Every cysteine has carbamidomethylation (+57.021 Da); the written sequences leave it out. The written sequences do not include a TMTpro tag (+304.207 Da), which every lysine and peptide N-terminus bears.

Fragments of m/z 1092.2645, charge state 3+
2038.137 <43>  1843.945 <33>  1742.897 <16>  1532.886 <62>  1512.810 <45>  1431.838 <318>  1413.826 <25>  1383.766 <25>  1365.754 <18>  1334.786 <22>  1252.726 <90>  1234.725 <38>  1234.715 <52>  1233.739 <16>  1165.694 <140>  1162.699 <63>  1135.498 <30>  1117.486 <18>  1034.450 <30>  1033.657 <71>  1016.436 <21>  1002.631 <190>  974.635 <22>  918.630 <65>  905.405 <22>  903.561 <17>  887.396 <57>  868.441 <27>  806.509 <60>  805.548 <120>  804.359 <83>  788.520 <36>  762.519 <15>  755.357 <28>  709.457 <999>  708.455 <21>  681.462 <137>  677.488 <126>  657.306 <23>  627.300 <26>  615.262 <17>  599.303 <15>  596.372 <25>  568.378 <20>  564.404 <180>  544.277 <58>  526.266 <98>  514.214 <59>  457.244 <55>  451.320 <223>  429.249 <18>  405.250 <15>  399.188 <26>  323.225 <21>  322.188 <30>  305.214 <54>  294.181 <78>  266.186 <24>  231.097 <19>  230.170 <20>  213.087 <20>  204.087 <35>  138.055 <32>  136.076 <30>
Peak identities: 451.32 [y(1) +K], 564.40 [y(2) +L], 677.49 [y(3) +L], 805.55 [y(4) +Q], 918.63 [y(5) +I], 1033.66 [y(6) +D], 1162.70 [y(7) +E], 1233.74 [y(8) +A], 1334.79 [y(9) +T], 1431.84 [y(10) +P], 1532.89 [y(11) +T], 596.37 [b(3) +PPP], 709.46 [b(4) +L], 806.51 [b(5) +P], 903.56 [b(6) +P], 1002.63 [b(7) +V], 1165.69 [b(8) +Y], 1252.73 [b(9) +S], 1383.77 [b(10) +M], 1512.81 [b(11) +E], 1742.90 [b(13) +TE], 1843.95 [b(14) +T], 788.52 [y(4)-NH3], 1413.83 [y(10)-H2O], 1234.72 [b(9)-H2O], 1365.75 [b(10)-H2O], 568.38 [a(3)], 681.46 [a(4)], 974.64 [a(7)], 213.09 [internal ET-H2O], 231.10 [internal ET], 294.18 [internal PPV], 399.19 [internal PTAE], 405.25 [internal PPLP], 457.24 [internal PPVY], 514.21 [internal PTAED], 544.28 [internal PPVYS], 627.30 [internal PTAEDI], 136.08 [immonium Y], 305.21 [tag ion]
Possible identities: {"PPPLPPVYSMETETPTAEDIQLLK": "confident, 99%"}
Theoretical neutral mass: 3273.7704 Da
Precursor mass error: +0.4 ppm
Cleavages seen: 20 of 23
Measured neutral mass: 3273.772 Da
Termini: one end was not made by the enzyme

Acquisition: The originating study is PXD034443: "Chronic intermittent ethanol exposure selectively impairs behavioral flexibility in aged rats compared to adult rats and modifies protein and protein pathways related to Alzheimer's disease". In terms of species, the sample is from Rattus norvegicus. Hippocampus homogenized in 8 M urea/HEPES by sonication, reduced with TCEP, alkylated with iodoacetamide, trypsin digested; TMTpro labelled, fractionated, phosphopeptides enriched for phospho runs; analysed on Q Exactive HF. Recorded for this sample: material: hippocampus; time: aged (70 weeks old at start); tmt mix: ethanol gavage and water gavage rats; fraction: 2. Digest: trypsin. The instrument used was Q Exactive HF.